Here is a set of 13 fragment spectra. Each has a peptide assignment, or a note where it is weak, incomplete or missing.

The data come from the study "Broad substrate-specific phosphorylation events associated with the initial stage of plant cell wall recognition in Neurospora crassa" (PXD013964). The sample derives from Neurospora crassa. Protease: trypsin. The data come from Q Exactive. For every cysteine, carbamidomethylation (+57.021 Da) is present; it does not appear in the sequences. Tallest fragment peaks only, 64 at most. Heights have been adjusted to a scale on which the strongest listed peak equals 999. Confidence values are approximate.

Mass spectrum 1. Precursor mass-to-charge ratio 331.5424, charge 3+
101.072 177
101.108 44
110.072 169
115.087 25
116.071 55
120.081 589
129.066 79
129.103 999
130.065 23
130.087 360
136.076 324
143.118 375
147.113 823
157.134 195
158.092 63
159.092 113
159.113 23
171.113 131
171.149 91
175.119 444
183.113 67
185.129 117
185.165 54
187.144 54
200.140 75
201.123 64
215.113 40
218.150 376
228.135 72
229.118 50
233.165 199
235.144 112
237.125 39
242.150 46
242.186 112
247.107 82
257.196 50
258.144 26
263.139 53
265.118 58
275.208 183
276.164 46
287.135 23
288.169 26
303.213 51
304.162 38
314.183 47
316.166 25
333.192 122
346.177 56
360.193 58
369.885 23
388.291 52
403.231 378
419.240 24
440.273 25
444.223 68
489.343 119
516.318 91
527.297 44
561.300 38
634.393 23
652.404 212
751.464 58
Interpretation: LGAVYTIKK 0.99
Modified residues: none
Calculated mass: 991.6066 Da
Observed mass: 991.605 Da
Matched peaks:
101.072 177 none
101.108 44 imm. K
110.072 169 none
115.087 25 none
116.071 55 none
120.081 589 none
129.066 79 none
129.103 999 y1-H2O
130.065 23 none
130.087 360 y1-NH3
136.076 324 imm. Y
143.118 375 a2
147.113 823 y1
157.134 195 none
158.092 63 none
159.092 113 none
159.113 23 none
171.113 131 b2
171.149 91 none
175.119 444 none
183.113 67 none
185.129 117 none
185.165 54 none
187.144 54 none
200.140 75 none
201.123 64 none
215.113 40 none
218.150 376 none
228.135 72 int GAV
229.118 50 none
233.165 199 none
235.144 112 none
237.125 39 none
242.150 46 b3
242.186 112 none
247.107 82 none
257.196 50 y2-H2O
258.144 26 none
263.139 53 none
265.118 58 none
275.208 183 y2
276.164 46 none
287.135 23 none
288.169 26 none
303.213 51 none
304.162 38 none
314.183 47 none
316.166 25 none
333.192 122 none
346.177 56 none
360.193 58 none
369.885 23 none
388.291 52 y3
403.231 378 none
419.240 24 none
440.273 25 y8++
444.223 68 none
489.343 119 y4
516.318 91 none
527.297 44 none
561.300 38 none
634.393 23 y5-H2O
652.404 212 y5
751.464 58 none

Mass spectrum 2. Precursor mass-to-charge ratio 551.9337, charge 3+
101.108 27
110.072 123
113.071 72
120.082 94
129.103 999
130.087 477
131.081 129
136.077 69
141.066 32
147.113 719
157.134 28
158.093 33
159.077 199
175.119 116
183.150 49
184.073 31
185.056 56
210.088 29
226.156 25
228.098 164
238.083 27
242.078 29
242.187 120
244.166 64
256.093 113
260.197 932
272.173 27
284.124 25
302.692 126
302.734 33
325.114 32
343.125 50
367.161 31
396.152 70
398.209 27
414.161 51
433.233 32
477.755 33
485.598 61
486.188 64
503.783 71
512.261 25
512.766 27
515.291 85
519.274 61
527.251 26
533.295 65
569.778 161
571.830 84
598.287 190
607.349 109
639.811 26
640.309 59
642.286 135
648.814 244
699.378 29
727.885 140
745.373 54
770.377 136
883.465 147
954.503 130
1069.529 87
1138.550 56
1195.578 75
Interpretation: TGS[+79.9663]DALKRPDSADLK 0.99
Modified residues: phosphorylation on S3
Calculated mass: 1652.7771 Da
Observed mass: 1652.779 Da
Matched peaks:
101.108 27 imm. K
110.072 123 none
113.071 72 none
120.082 94 none
129.103 999 y1-H2O
130.087 477 y1-NH3
131.081 129 a2
136.077 69 none
141.066 32 b2-H2O
147.113 719 y1
157.134 28 none
158.093 33 none
159.077 199 b2
175.119 116 none
183.150 49 none
184.073 31 none
185.056 56 none
210.088 29 none
226.156 25 none
228.098 164 b3-H3PO4
238.083 27 none
242.078 29 none
242.187 120 y2-H2O
244.166 64 none
256.093 113 none
260.197 932 y2
272.173 27 none
284.124 25 none
302.692 126 none
302.734 33 none
325.114 32 none
343.125 50 b4-H3PO4
367.161 31 none
396.152 70 none
398.209 27 none
414.161 51 b5-H3PO4
433.233 32 none
477.755 33 none
485.598 61 none
486.188 64 none
503.783 71 none
512.261 25 b10-H3PO4++
512.766 27 b10-H3PO4++ isotope
515.291 85 y9++
519.274 61 prec-H3PO4+++
527.251 26 b6-H3PO4
533.295 65 y5
569.778 161 none
571.830 84 y10++
598.287 190 none
607.349 109 y11++
639.811 26 none
640.309 59 none
642.286 135 none
648.814 244 b13-H3PO4++
699.378 29 y13-H3PO4++
727.885 140 y14-H3PO4++
745.373 54 y7
770.377 136 none
883.465 147 y8-H2O
954.503 130 none
1069.529 87 none
1138.550 56 none
1195.578 75 none

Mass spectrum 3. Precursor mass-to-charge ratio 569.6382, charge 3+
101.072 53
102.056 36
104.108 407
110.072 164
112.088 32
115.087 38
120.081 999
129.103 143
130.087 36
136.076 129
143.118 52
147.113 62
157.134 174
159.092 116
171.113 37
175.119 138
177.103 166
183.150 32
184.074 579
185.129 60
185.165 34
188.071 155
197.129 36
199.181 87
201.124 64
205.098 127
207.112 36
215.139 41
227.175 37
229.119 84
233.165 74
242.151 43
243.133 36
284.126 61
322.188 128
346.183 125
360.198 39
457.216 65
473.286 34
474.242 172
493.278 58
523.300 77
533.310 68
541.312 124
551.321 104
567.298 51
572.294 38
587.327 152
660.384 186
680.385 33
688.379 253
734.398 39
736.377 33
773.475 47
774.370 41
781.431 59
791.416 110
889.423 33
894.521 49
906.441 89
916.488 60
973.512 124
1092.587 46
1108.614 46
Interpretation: RLPSSFIDGFLQGRN 0.99
Modified residues: none
Calculated mass: 1705.8900 Da
Observed mass: 1705.893 Da
Matched peaks:
101.072 53 imm. Q
102.056 36 none
104.108 407 none
110.072 164 none
112.088 32 imm. R-NH3
115.087 38 none
120.081 999 imm. F
129.103 143 none
130.087 36 none
136.076 129 none
143.118 52 none
147.113 62 none
157.134 174 none
159.092 116 none
171.113 37 none
175.119 138 b3-H2O++
177.103 166 none
183.150 32 none
184.074 579 none
185.129 60 none
185.165 34 none
188.071 155 none
197.129 36 none
199.181 87 none
201.124 64 none
205.098 127 none
207.112 36 none
215.139 41 none
227.175 37 none
229.119 84 none
233.165 74 none
242.151 43 none
243.133 36 none
284.126 61 none
322.188 128 none
346.183 125 y3
360.198 39 none
457.216 65 y4-NH3
473.286 34 none
474.242 172 y4
493.278 58 none
523.300 77 b5-H2O
533.310 68 none
541.312 124 b5
551.321 104 none
567.298 51 none
572.294 38 none
587.327 152 y5
660.384 186 a6
680.385 33 none
688.379 253 b6
734.398 39 y6
736.377 33 none
773.475 47 none
774.370 41 none
781.431 59 none
791.416 110 y7
889.423 33 y8-NH3
894.521 49 none
906.441 89 y8
916.488 60 b8
973.512 124 b9
1092.587 46 none
1108.614 46 none

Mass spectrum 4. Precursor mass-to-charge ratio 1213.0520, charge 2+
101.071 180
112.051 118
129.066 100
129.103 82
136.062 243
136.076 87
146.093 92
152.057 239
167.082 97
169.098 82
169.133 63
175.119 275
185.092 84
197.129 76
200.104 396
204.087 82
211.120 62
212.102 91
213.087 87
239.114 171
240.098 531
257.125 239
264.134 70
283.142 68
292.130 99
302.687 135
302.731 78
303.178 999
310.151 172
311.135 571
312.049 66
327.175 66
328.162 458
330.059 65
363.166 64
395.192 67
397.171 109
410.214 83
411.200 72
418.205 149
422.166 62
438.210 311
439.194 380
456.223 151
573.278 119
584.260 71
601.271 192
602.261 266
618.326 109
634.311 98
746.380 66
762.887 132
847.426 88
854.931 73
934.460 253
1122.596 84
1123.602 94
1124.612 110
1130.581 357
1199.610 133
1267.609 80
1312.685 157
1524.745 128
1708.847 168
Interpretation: QQAQYPSPDIS[+79.9663]PVSTQSIDQR 0.99
Modified residues: phosphorylation on S11
Calculated mass: 2424.0958 Da
Observed mass: 2424.089 Da
Matched peaks:
101.071 180 a1
112.051 118 none
129.066 100 none
129.103 82 none
136.062 243 none
136.076 87 imm. Y
146.093 92 none
152.057 239 none
167.082 97 int PS-H2O
169.098 82 none
169.133 63 int PV-CO
175.119 275 y1
185.092 84 int PS
197.129 76 int PV
200.104 396 int QA
204.087 82 none
211.120 62 none
212.102 91 none
213.087 87 int PD
239.114 171 b2-H2O
240.098 531 b2-NH3
257.125 239 b2
264.134 70 int QY-CO
283.142 68 none
292.130 99 int QY
302.687 135 none
302.731 78 none
303.178 999 y2
310.151 172 b3-H2O
311.135 571 b3-NH3
312.049 66 none
327.175 66 none
328.162 458 b3
330.059 65 none
363.166 64 int AQY
395.192 67 none
397.171 109 int PSPD
410.214 83 none
411.200 72 none
418.205 149 y3
422.166 62 none
438.210 311 b4-H2O
439.194 380 b4-NH3
456.223 151 b4
573.278 119 none
584.260 71 none
601.271 192 b5-H2O
602.261 266 b5-NH3
618.326 109 y5
634.311 98 none
746.380 66 y6
762.887 132 y14-H3PO4++
847.426 88 y7
854.931 73 y16-H3PO4++
934.460 253 y8
1122.596 84 none
1123.602 94 none
1124.612 110 none
1130.581 357 y10
1199.610 133 y11-H3PO4
1267.609 80 none
1312.685 157 y12-H3PO4
1524.745 128 none
1708.847 168 y16-H3PO4

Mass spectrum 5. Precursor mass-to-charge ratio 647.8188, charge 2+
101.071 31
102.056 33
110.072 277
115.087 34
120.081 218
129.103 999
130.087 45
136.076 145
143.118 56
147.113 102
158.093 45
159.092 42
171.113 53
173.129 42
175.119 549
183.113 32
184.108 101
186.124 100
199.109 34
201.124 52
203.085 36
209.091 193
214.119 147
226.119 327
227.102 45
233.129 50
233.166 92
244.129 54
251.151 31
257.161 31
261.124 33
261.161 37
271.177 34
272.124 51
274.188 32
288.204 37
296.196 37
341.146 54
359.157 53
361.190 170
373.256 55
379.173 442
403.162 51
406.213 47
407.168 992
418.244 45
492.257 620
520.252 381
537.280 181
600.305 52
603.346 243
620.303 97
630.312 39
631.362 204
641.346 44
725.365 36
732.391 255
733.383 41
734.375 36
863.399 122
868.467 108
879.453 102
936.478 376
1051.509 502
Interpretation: DKDGFETEVVR 0.99
Modified residues: none
Calculated mass: 1293.6201 Da
Observed mass: 1293.623 Da
Matched peaks:
101.071 31 none
102.056 33 imm. E
110.072 277 none
115.087 34 none
120.081 218 imm. F
129.103 999 none
130.087 45 none
136.076 145 none
143.118 56 none
147.113 102 none
158.093 45 y1-NH3
159.092 42 none
171.113 53 none
173.129 42 none
175.119 549 y1
183.113 32 none
184.108 101 none
186.124 100 none
199.109 34 none
201.124 52 none
203.085 36 none
209.091 193 none
214.119 147 none
226.119 327 b2-H2O
227.102 45 b2-NH3
233.129 50 none
233.166 92 none
244.129 54 b2
251.151 31 none
257.161 31 y2-NH3
261.124 33 none
261.161 37 none
271.177 34 none
272.124 51 none
274.188 32 y2
288.204 37 none
296.196 37 none
341.146 54 b3-H2O
359.157 53 b3
361.190 170 none
373.256 55 y3
379.173 442 none
403.162 51 none
406.213 47 none
407.168 992 none
418.244 45 none
492.257 620 none
520.252 381 none
537.280 181 none
600.305 52 none
603.346 243 y5
620.303 97 none
630.312 39 none
631.362 204 none
641.346 44 none
725.365 36 none
732.391 255 y6
733.383 41 none
734.375 36 none
863.399 122 none
868.467 108 none
879.453 102 y7
936.478 376 y8
1051.509 502 y9

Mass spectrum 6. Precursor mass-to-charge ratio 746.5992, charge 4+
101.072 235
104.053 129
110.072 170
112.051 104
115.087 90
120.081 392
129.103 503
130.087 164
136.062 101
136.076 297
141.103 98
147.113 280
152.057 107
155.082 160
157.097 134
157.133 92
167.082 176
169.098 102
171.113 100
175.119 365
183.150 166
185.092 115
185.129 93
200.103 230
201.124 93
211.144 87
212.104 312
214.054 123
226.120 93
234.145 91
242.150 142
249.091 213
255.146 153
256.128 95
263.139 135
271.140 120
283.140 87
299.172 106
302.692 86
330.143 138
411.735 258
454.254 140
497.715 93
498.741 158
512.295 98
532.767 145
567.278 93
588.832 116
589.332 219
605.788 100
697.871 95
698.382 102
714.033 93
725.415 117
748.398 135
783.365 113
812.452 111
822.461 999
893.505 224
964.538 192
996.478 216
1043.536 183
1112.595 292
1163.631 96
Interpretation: TM[+15.9949]MDGGSLPS[+79.9663]PTYTATIAQAAPSAIAAHR 0.45 / TM[+15.9949]MDGGS[+79.9663]LPSPTYTATIAQAAPSAIAAHR 0.15 / TM[+15.9949]MDGGSLPSPTY[+79.9663]TATIAQAAPSAIAAHR 0.15 / TM[+15.9949]MDGGSLPSPT[+79.9663]YTATIAQAAPSAIAAHR 0.05
Observed mass: 2982.368 Da
Matched peaks, assuming the first:
101.072 235 imm. Q
104.053 129 imm. M
110.072 170 imm. H
112.051 104 none
115.087 90 none
120.081 392 none
129.103 503 none
130.087 164 none
136.062 101 none
136.076 297 imm. Y
141.103 98 none
147.113 280 none
152.057 107 none
155.082 160 none
157.097 134 none
157.133 92 none
167.082 176 none
169.098 102 none
171.113 100 none
175.119 365 y1
183.150 166 none
185.092 115 b2-CH4SO
185.129 93 none
200.103 230 none
201.124 93 none
211.144 87 none
212.104 312 none
214.054 123 none
226.120 93 none
234.145 91 none
242.150 142 none
249.091 213 b2
255.146 153 none
256.128 95 int APS
263.139 135 none
271.140 120 int AQA
283.140 87 none
299.172 106 none
302.692 86 none
330.143 138 none
411.735 258 y8++
454.254 140 y4
497.715 93 none
498.741 158 none
512.295 98 none
532.767 145 none
567.278 93 none
588.832 116 none
589.332 219 none
605.788 100 none
697.871 95 none
698.382 102 none
714.033 93 none
725.415 117 y7
748.398 135 none
783.365 113 none
812.452 111 none
822.461 999 y8
893.505 224 y9
964.538 192 y10
996.478 216 none
1043.536 183 none
1112.595 292 none
1163.631 96 y12

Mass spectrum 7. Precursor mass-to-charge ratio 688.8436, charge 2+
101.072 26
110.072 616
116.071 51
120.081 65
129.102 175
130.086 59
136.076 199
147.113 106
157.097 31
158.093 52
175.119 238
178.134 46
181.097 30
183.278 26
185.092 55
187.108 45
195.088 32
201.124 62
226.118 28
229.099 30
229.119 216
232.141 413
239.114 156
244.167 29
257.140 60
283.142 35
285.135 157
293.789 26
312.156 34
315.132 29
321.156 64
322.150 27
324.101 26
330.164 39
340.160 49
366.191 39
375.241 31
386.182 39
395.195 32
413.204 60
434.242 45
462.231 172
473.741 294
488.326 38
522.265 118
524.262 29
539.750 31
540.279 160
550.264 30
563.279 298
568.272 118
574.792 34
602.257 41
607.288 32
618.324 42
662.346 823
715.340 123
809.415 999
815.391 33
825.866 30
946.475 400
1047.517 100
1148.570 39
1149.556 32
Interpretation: IDTTHFVTTEGR 0.99
Modified residues: none
Calculated mass: 1375.6732 Da
Observed mass: 1375.673 Da
Matched peaks:
101.072 26 none
110.072 616 imm. H
116.071 51 none
120.081 65 imm. F
129.102 175 none
130.086 59 none
136.076 199 none
147.113 106 none
157.097 31 none
158.093 52 y1-NH3
175.119 238 y1
178.134 46 none
181.097 30 none
183.278 26 none
185.092 55 none
187.108 45 none
195.088 32 none
201.124 62 a2
226.118 28 none
229.099 30 none
229.119 216 b2
232.141 413 y2
239.114 156 int TH
244.167 29 none
257.140 60 int HF-CO
283.142 35 none
285.135 157 int HF
293.789 26 none
312.156 34 b3-H2O
315.132 29 none
321.156 64 none
322.150 27 int TTH-H2O
324.101 26 none
330.164 39 b3
340.160 49 int TTH
366.191 39 none
375.241 31 none
386.182 39 int THF
395.195 32 none
413.204 60 b4-H2O
434.242 45 none
462.231 172 y4
473.741 294 y8++
488.326 38 none
522.265 118 none
524.262 29 y9++
539.750 31 none
540.279 160 a5
550.264 30 b5-H2O
563.279 298 y5
568.272 118 b5
574.792 34 y10++
602.257 41 none
607.288 32 none
618.324 42 none
662.346 823 y6
715.340 123 b6
809.415 999 y7
815.391 33 none
825.866 30 none
946.475 400 y8
1047.517 100 y9
1148.570 39 y10
1149.556 32 none

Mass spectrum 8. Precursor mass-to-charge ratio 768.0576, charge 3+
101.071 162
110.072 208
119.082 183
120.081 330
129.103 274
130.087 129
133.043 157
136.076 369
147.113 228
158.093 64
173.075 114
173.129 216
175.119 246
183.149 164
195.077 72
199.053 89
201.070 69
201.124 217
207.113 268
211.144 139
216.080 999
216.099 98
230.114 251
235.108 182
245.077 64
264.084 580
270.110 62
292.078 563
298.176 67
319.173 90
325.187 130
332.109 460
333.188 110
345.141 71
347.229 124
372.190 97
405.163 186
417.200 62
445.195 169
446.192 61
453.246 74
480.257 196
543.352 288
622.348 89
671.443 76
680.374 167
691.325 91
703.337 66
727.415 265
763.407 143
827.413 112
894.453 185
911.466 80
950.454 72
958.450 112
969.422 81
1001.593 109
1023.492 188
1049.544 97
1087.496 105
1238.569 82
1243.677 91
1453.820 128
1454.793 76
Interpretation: CMISEDIPLNQGCLKPVTVK 0.90
Modified residues: only the fixed ones
Calculated mass: 2301.1531 Da
Observed mass: 2301.151 Da
Matched peaks:
101.071 162 imm. Q
110.072 208 none
119.082 183 none
120.081 330 none
129.103 274 y1-H2O
130.087 129 y1-NH3
133.043 157 a1
136.076 369 none
147.113 228 y1
158.093 64 none
173.075 114 none
173.129 216 none
175.119 246 none
183.149 164 none
195.077 72 none
199.053 89 none
201.070 69 none
201.124 217 none
207.113 268 none
211.144 139 none
216.080 999 none
216.099 98 none
230.114 251 none
235.108 182 none
245.077 64 none
264.084 580 a2
270.110 62 none
292.078 563 b2
298.176 67 int PVT
319.173 90 none
325.187 130 int PLN
332.109 460 int SED
333.188 110 none
345.141 71 none
347.229 124 y3
372.190 97 none
405.163 186 b3
417.200 62 none
445.195 169 int ISED
446.192 61 none
453.246 74 int PLNQ
480.257 196 none
543.352 288 y5
622.348 89 y11++
671.443 76 y6
680.374 167 none
691.325 91 none
703.337 66 none
727.415 265 y13++
763.407 143 none
827.413 112 none
894.453 185 none
911.466 80 none
950.454 72 none
958.450 112 none
969.422 81 none
1001.593 109 y9
1023.492 188 none
1049.544 97 none
1087.496 105 none
1238.569 82 none
1243.677 91 y11
1453.820 128 y13
1454.793 76 none

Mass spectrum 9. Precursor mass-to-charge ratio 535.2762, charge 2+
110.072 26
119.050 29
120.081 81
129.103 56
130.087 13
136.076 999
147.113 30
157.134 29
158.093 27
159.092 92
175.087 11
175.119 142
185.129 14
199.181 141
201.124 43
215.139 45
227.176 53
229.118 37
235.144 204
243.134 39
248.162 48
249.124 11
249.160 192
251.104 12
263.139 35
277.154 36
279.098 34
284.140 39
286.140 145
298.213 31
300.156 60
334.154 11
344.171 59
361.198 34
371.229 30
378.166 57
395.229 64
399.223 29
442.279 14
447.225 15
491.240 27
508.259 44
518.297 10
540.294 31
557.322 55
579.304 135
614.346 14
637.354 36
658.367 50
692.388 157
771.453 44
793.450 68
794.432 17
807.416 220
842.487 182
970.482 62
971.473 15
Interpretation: VYDIAFWR 0.99
Modified residues: none
Calculated mass: 1068.5393 Da
Observed mass: 1068.538 Da
Matched peaks:
110.072 26 none
119.050 29 none
120.081 81 imm. F
129.103 56 none
130.087 13 none
136.076 999 imm. Y
147.113 30 none
157.134 29 int IA-CO
158.093 27 y1-NH3
159.092 92 imm. W
175.087 11 none
175.119 142 y1
185.129 14 int IA
199.181 141 none
201.124 43 int DI-CO
215.139 45 none
227.176 53 none
229.118 37 int DI
235.144 204 a2
243.134 39 none
248.162 48 none
249.124 11 none
249.160 192 none
251.104 12 int YD-CO
263.139 35 b2
277.154 36 none
279.098 34 int YD
284.140 39 none
286.140 145 none
298.213 31 none
300.156 60 int DIA
334.154 11 int FW
344.171 59 y2-NH3
361.198 34 y2
371.229 30 none
378.166 57 b3
395.229 64 none
399.223 29 none
442.279 14 none
447.225 15 int DIAF
491.240 27 y3-NH3
508.259 44 none
518.297 10 none
540.294 31 none
557.322 55 none
579.304 135 y4
614.346 14 none
637.354 36 none
658.367 50 none
692.388 157 y5
771.453 44 none
793.450 68 none
794.432 17 none
807.416 220 y6
842.487 182 none
970.482 62 y7
971.473 15 none

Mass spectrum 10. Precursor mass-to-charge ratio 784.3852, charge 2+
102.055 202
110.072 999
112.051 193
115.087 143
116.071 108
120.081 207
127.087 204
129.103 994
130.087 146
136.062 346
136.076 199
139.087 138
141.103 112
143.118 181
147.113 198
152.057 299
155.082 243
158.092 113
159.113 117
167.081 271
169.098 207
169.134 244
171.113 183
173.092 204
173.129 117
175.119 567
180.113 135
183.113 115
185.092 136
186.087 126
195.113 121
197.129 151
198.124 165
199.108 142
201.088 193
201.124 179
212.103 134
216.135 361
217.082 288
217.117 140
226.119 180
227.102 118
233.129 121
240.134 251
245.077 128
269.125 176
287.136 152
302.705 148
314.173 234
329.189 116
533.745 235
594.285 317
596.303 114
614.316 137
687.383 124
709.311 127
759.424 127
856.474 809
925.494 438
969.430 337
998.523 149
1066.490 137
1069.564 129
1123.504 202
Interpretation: TDLSKS[+79.9663]PPCLTIR 0.90
Modified residues: phosphorylation on S6
Calculated mass: 1566.7477 Da
Observed mass: 1566.756 Da
Matched peaks:
102.055 202 none
110.072 999 none
112.051 193 none
115.087 143 none
116.071 108 none
120.081 207 none
127.087 204 none
129.103 994 none
130.087 146 none
136.062 346 none
136.076 199 none
139.087 138 none
141.103 112 none
143.118 181 none
147.113 198 none
152.057 299 none
155.082 243 none
158.092 113 y1-NH3
159.113 117 none
167.081 271 none
169.098 207 none
169.134 244 none
171.113 183 none
173.092 204 none
173.129 117 none
175.119 567 y1
180.113 135 none
183.113 115 none
185.092 136 none
186.087 126 none
195.113 121 none
197.129 151 none
198.124 165 none
199.108 142 none
201.088 193 none
201.124 179 none
212.103 134 none
216.135 361 none
217.082 288 b2
217.117 140 none
226.119 180 none
227.102 118 none
233.129 121 none
240.134 251 none
245.077 128 none
269.125 176 none
287.136 152 none
302.705 148 none
314.173 234 none
329.189 116 none
533.745 235 none
594.285 317 none
596.303 114 none
614.316 137 b6-H3PO4
687.383 124 none
709.311 127 none
759.424 127 y6
856.474 809 y7
925.494 438 y8-H3PO4
969.430 337 none
998.523 149 none
1066.490 137 none
1069.564 129 none
1123.504 202 none

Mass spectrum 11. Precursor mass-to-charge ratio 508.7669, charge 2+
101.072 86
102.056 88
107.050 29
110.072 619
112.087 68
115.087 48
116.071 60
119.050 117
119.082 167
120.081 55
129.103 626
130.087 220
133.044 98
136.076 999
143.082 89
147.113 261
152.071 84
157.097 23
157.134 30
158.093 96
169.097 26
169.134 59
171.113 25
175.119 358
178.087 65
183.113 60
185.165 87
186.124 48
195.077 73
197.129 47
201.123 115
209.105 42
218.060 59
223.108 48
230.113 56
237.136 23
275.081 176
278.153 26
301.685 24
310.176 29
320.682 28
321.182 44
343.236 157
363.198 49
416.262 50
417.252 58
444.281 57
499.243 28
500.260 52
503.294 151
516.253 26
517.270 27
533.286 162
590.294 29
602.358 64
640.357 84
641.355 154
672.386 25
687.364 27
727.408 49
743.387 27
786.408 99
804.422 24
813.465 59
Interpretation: TQDLDTPVK 0.90
Modified residues: none
Calculated mass: 1015.5186 Da
Observed mass: 1015.519 Da
Matched peaks:
101.072 86 imm. Q
102.056 88 none
107.050 29 none
110.072 619 none
112.087 68 none
115.087 48 none
116.071 60 none
119.050 117 none
119.082 167 none
120.081 55 none
129.103 626 y1-H2O
130.087 220 y1-NH3
133.044 98 none
136.076 999 none
143.082 89 none
147.113 261 y1
152.071 84 none
157.097 23 none
157.134 30 none
158.093 96 none
169.097 26 none
169.134 59 none
171.113 25 none
175.119 358 none
178.087 65 none
183.113 60 none
185.165 87 none
186.124 48 none
195.077 73 none
197.129 47 none
201.123 115 none
209.105 42 none
218.060 59 none
223.108 48 none
230.113 56 b2
237.136 23 none
275.081 176 none
278.153 26 none
301.685 24 none
310.176 29 none
320.682 28 none
321.182 44 none
343.236 157 y3
363.198 49 none
416.262 50 none
417.252 58 none
444.281 57 y4
499.243 28 none
500.260 52 prec-NH3++
503.294 151 none
516.253 26 none
517.270 27 none
533.286 162 none
590.294 29 none
602.358 64 none
640.357 84 none
641.355 154 none
672.386 25 y6
687.364 27 none
727.408 49 none
743.387 27 none
786.408 99 none
804.422 24 none
813.465 59 none

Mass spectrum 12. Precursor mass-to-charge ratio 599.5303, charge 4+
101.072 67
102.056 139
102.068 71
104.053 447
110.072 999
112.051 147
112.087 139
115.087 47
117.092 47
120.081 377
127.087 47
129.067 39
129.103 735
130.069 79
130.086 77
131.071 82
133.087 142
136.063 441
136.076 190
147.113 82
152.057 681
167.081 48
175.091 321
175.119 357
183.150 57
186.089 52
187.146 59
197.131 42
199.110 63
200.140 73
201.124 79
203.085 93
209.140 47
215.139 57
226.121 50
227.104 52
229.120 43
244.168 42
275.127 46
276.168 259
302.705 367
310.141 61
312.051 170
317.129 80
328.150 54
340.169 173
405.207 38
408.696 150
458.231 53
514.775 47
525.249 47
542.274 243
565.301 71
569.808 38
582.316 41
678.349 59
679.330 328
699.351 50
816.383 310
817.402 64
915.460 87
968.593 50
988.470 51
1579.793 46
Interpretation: MANIGRSET[+79.9663]PETIVHHHETR 0.75 / MANIGRS[+79.9663]ETPETIVHHHETR 0.20
Observed mass: 2394.092 Da
Matched peaks, assuming the first:
101.072 67 none
102.056 139 imm. E
102.068 71 none
104.053 447 imm. M
110.072 999 imm. H
112.051 147 none
112.087 139 imm. R-NH3
115.087 47 none
117.092 47 none
120.081 377 none
127.087 47 none
129.067 39 none
129.103 735 none
130.069 79 none
130.086 77 none
131.071 82 none
133.087 142 none
136.063 441 none
136.076 190 none
147.113 82 none
152.057 681 none
167.081 48 none
175.091 321 a2
175.119 357 y1
183.150 57 none
186.089 52 int AN
187.146 59 int TI-CO
197.131 42 int TI-H2O
199.110 63 int PE-CO
200.140 73 none
201.124 79 none
203.085 93 b2
209.140 47 none
215.139 57 int TI
226.121 50 none
227.104 52 int PE
229.120 43 none
244.168 42 none
275.127 46 int HH
276.168 259 y2
302.705 367 none
310.141 61 int PET-H2O
312.051 170 none
317.129 80 b3
328.150 54 int PET
340.169 173 y5++
405.207 38 y3
408.696 150 y6++
458.231 53 y7++
514.775 47 y8++
525.249 47 y4-NH3
542.274 243 y4
565.301 71 y9++
569.808 38 none
582.316 41 none
678.349 59 y11++
679.330 328 y5
699.351 50 none
816.383 310 y6
817.402 64 none
915.460 87 y7
968.593 50 none
988.470 51 none
1579.793 46 none

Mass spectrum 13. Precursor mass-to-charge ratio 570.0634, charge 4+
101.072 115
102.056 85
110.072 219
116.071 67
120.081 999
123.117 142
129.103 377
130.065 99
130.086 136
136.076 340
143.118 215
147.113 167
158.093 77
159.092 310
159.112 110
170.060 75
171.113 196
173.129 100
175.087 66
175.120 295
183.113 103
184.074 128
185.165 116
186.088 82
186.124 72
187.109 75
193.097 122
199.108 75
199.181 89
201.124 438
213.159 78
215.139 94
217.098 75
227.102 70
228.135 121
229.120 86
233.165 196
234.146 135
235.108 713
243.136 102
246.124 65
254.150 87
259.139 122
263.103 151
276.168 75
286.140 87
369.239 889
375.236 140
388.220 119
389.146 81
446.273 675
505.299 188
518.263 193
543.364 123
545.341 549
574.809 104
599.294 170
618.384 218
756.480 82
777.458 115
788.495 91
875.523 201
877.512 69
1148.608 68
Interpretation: KHLEDVGQQLIEDNIVAVTR 0.90
Modified residues: none
Calculated mass: 2276.2125 Da
Observed mass: 2276.224 Da
Matched peaks:
101.072 115 imm. Q
102.056 85 imm. E
110.072 219 imm. H
116.071 67 none
120.081 999 none
123.117 142 none
129.103 377 none
130.065 99 none
130.086 136 none
136.076 340 none
143.118 215 none
147.113 167 none
158.093 77 y1-NH3
159.092 310 none
159.112 110 none
170.060 75 none
171.113 196 none
173.129 100 none
175.087 66 none
175.120 295 y1
183.113 103 none
184.074 128 none
185.165 116 none
186.088 82 none
186.124 72 none
187.109 75 none
193.097 122 none
199.108 75 none
199.181 89 none
201.124 438 none
213.159 78 none
215.139 94 none
217.098 75 none
227.102 70 none
228.135 121 none
229.120 86 none
233.165 196 none
234.146 135 none
235.108 713 none
243.136 102 none
246.124 65 none
254.150 87 none
259.139 122 y2-NH3
263.103 151 none
276.168 75 y2
286.140 87 none
369.239 889 none
375.236 140 y3
388.220 119 none
389.146 81 none
446.273 675 y4
505.299 188 none
518.263 193 b9++
543.364 123 none
545.341 549 y5
574.809 104 b10++
599.294 170 none
618.384 218 none
756.480 82 none
777.458 115 none
788.495 91 none
875.523 201 none
877.512 69 none
1148.608 68 b10